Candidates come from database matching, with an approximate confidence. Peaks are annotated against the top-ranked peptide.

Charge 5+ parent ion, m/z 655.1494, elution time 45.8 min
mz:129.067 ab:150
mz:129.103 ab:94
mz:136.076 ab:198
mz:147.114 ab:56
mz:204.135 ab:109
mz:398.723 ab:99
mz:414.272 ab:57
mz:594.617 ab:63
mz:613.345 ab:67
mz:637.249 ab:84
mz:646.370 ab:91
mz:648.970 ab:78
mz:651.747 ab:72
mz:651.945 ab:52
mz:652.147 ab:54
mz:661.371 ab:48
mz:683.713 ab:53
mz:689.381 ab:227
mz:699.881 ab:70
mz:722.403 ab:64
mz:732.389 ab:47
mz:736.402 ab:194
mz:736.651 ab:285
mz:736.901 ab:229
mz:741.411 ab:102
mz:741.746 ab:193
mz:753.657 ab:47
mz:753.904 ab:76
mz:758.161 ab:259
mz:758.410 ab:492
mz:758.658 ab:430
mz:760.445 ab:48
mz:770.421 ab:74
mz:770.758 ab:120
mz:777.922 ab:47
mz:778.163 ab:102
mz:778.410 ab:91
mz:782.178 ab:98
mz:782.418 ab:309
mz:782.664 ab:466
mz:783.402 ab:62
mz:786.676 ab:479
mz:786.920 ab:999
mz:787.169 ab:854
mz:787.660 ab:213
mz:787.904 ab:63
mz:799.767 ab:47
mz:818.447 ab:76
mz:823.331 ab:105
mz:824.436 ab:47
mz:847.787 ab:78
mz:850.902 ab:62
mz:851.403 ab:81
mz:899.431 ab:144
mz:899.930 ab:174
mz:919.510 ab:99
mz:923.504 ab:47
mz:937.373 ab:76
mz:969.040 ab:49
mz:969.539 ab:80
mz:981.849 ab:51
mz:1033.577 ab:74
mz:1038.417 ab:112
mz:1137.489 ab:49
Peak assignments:
b2 129.067
y1-H2O 129.103
Y immonium 136.076
y1 147.114
y2 204.135
y4 414.272
y15(3+) 613.345
y16(3+) 646.370
p-NH3(5+) 651.747
p-NH3(5+) M+1 651.945
p-NH3(5+) M+2 652.147
y17(3+) 689.381
y18(3+) 722.403
b7 732.389
y19(3+) 741.411
y19(3+) M+1 741.746
y20(3+) 770.421
y20(3+) M+1 770.758
y22(3+) 818.447
y15(2+) 919.510
y16(2+) 969.040
y16(2+) M+1 969.539
y17(2+) 1033.577
Peptide: GANSFRVSGSSGVEVFMVYNRTRVKEPIGK
Certainty: high, 90%
PTMs: none
Molecular formula: C143H231N43O43S
Theoretical neutral mass: 3270.6932 Da
Precursor mass error: +5.3 ppm
Matched intensity: 23%
Cleavages seen: 12 of 29
Species: Homo sapiens
Neutral mass: 3270.711 Da

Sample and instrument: Sample organism: Homo sapiens. The peptides result from digestion with trypsin. Frag. method: HCD.